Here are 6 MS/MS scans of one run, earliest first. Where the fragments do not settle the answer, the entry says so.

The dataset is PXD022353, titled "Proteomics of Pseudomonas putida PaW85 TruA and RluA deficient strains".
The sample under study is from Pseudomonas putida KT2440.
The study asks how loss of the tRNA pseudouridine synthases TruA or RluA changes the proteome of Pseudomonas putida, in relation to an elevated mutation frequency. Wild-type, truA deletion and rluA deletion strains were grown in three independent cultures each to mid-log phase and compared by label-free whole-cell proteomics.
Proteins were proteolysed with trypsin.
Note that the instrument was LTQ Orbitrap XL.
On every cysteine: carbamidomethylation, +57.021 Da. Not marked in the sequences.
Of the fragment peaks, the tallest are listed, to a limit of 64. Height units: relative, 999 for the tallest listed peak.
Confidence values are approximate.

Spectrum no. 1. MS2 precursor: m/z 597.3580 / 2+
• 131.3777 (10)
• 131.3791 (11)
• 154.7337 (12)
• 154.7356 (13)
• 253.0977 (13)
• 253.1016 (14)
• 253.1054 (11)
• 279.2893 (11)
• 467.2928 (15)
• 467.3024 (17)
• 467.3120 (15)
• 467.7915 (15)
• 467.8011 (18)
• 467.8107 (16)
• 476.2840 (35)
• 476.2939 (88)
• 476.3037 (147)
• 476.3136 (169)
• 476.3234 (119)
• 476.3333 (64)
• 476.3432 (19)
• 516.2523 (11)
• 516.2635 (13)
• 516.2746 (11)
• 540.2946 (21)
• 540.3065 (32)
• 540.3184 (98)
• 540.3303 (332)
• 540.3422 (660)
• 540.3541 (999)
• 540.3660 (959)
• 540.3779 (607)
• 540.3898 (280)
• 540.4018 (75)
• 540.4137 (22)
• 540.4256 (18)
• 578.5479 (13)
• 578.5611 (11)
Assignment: no confident match

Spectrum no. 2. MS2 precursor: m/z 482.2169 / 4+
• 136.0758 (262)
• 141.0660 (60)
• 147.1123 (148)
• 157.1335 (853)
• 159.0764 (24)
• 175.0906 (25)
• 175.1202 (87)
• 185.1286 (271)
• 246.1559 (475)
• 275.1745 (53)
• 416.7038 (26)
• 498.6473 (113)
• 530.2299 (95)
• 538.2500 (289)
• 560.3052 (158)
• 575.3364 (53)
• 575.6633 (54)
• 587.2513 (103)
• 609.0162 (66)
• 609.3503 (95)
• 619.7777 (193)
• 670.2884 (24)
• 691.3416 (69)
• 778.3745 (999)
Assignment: NRSGDGTYNEWERDAR
Assignment confidence: fairly confident, 90%
Calculated mass: 1924.8412 Da
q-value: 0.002
Source protein: Outer-membrane porin E (oprE, Q88R99)
Residues: 383-398
Organism: Pseudomonas putida
Fragment matches: {"immonium Y": 136.0758, "y1": 175.1202, "y2": 246.1559, "y6++": 416.7038, "b5": 530.2299, "y8++": 538.2500, "b6": 587.2513, "y9++": 619.7777, "b7-H2O": 670.2884}

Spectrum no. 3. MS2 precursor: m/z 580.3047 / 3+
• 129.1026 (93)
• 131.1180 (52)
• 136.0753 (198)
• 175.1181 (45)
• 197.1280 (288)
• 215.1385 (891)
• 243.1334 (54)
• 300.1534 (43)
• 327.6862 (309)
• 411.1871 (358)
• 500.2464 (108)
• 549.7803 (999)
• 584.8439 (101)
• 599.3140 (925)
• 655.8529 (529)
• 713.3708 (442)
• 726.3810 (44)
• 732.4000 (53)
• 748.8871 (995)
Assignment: EIADLVVETDERPPR
Assignment confidence: leaning, 70%
Also possible: EIADIVVETDERPPR [doubtful, 25%]
The I/L forms fit the peaks equally well.
Fragment matches (best match): {"y1": 175.1181, "a2": 215.1385, "b2": 243.1334, "internal IAD": 300.1534, "y5++": 327.6862, "b4-H2O": 411.1871, "y8++": 500.2464, "y9++": 549.7803, "y10++": 599.3140, "y11++": 655.8529, "y12++": 713.3708, "y13++": 748.8871}

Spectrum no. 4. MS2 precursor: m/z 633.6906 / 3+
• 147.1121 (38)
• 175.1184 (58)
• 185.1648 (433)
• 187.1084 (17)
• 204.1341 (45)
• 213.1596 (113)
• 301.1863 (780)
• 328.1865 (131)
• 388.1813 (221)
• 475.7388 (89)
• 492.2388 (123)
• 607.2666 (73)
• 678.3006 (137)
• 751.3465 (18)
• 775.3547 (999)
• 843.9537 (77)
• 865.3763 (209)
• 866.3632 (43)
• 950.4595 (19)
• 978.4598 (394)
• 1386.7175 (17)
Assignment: VIDVDAFDKAQLLAVPGK
Assignment confidence: fairly confident, 90%
Calculated mass: 1898.0513 Da
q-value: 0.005
Source protein: Acyl-coenzyme A dehydrogenase (fadE, Q88LN6)
Residues: 796-813
Organism: Pseudomonas putida
Fragment matches: {"y1": 147.1121, "a2": 185.1648, "y2-NH3": 187.1084, "y2": 204.1341, "b2": 213.1596, "y3": 301.1863, "b3": 328.1865, "y16++": 843.9537}

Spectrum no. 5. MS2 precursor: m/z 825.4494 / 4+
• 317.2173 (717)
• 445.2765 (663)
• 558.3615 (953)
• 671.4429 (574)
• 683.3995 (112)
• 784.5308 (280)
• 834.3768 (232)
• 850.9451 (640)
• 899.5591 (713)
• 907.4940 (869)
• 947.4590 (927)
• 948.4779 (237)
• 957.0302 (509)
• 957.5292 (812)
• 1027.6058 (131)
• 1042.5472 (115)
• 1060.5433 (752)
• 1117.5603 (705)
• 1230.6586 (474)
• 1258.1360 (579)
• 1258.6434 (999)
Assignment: no reliable match

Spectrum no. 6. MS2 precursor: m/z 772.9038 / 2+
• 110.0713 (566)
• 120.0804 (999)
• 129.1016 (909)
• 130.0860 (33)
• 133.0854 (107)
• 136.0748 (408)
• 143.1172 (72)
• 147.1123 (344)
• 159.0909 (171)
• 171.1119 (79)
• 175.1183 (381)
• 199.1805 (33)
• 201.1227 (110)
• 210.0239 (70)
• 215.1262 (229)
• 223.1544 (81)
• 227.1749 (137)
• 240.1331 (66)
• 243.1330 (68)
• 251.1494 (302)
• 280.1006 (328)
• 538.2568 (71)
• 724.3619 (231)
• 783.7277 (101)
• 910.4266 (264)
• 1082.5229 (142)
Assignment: no peptide assigned